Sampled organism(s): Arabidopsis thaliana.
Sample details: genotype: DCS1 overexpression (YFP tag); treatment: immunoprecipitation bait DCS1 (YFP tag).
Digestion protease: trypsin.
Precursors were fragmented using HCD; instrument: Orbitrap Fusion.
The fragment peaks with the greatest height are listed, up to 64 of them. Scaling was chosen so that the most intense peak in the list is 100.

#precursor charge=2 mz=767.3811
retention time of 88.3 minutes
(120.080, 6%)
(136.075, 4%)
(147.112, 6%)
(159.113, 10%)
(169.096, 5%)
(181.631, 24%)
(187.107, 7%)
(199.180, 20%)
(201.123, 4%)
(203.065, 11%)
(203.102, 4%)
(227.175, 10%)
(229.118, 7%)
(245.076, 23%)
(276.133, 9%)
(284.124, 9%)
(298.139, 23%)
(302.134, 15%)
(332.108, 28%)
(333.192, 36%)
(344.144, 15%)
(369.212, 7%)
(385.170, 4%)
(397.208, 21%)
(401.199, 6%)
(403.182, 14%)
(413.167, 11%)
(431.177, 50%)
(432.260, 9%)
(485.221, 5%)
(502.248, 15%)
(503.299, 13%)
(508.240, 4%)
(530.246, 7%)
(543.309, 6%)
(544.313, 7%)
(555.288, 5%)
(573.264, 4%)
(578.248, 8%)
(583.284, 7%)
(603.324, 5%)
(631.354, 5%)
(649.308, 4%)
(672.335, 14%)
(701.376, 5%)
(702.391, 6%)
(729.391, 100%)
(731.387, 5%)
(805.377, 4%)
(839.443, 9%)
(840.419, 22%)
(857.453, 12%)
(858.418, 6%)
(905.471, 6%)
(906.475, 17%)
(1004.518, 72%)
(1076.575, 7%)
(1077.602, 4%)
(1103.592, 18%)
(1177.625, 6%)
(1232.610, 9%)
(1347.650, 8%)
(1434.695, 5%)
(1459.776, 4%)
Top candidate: VSDEVFQPEAVWK 0.99
Modifications: none; Formula: C71H104N16O22; Monoisotopic mass: 1532.7511 Da; Matched intensity: 74%; Bond coverage: 11 of 12; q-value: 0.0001; Observed mass: 1532.748 Da; Order taken from the database: P8-E9
Assigned peaks: y6 = 729.39, y8 = 1004.52, b4 = 431.18, y2 = 333.19, internal-SDE = 332.11, internal-DE = 245.08, internal-PEA = 298.14, y7-NH3 = 840.42, internal-PEAV = 397.21, y9 = 1103.59, b3 = 302.13, internal-DEV = 344.14, a5 = 502.25, a4 = 403.18, y4 = 503.30, y7 = 857.45, b4-H2O = 413.17, internal-SD = 203.07, a2 = 159.11, b3-H2O = 284.12, y10 = 1232.61, y3 = 432.26, y7-H2O = 839.44, internal-FQ = 276.13, y11 = 1347.65, b2 = 187.11, b5 = 530.25, internal-EV = 229.12, internal-PEAVW = 583.28, imm. F = 120.08, y1 = 147.11, y12 = 1434.70, b2-H2O = 169.10, internal-EV-CO = 201.12, b7 = 805.38